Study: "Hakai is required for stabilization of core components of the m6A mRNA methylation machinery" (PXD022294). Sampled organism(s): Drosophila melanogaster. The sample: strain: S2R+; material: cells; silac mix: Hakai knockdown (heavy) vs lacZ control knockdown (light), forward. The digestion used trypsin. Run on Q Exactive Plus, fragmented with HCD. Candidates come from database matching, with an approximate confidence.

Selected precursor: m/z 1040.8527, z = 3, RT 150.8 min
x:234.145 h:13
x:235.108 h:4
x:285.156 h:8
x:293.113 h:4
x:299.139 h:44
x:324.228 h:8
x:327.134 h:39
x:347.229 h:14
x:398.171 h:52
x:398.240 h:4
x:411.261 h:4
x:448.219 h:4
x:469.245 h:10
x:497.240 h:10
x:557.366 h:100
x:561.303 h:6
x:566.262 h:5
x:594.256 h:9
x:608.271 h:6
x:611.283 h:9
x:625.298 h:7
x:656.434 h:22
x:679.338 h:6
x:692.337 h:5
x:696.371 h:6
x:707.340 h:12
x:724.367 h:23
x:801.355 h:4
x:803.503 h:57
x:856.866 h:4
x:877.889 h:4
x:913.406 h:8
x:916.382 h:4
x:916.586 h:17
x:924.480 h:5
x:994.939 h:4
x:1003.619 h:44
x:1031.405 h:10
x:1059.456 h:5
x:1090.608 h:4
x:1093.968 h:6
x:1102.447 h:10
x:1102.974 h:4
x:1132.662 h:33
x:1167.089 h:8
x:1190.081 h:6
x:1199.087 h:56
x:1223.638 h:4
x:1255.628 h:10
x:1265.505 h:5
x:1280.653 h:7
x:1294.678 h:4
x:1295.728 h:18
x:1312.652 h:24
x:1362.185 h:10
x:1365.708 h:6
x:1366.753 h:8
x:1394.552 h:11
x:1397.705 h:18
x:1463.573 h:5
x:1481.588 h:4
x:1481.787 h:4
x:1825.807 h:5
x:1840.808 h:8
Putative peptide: YYAVNIPLRDGM(ox)DDDAYESIFVPIISK
Conf.: 99%
Monoisotopic mass: 3119.5162 Da
Precursor mass error: +6.4 ppm
Intensity explained: 87%
Order not fixed by the main ion series: P7-R9, D10-D14, P23-I24, S26-K27
Ions assigned: y2 (234.145), int YA (235.108), int AVN (285.156), int YE (293.113), a2 (299.139), int IPL (324.228), b2 (327.134), y3 (347.229), b3 (398.171), int AVNI (398.240), int PIIS (411.261), int YAVN (448.219), a4 (469.245), b4 (497.240), y5 (557.366), b5-NH3 (594.256), b5 (611.283), y6 (656.434), a6 (696.371), b6-NH3 (707.340), b6 (724.367), y7 (803.503), b15 2+ (877.889), b16 2+ (913.406), y8 (916.586), b17 2+ (994.939), y9 (1003.619), b18 2+ (1059.456), b9 (1090.608), b19-H2O 2+ (1093.968), b19 2+ (1102.974), y10 (1132.662), y21-CH4SO 2+ (1167.089), y21-H2O 2+ (1190.081), y21 2+ (1199.087), y22 2+ (1255.628), y23-CH4SO 2+ (1280.653), y11 (1295.728), y23 2+ (1312.652), y24 2+ (1362.185), y25-CH4SO 2+ (1365.708), y12 (1366.753), y25 2+ (1397.705), y13 (1481.787), b16 (1825.807)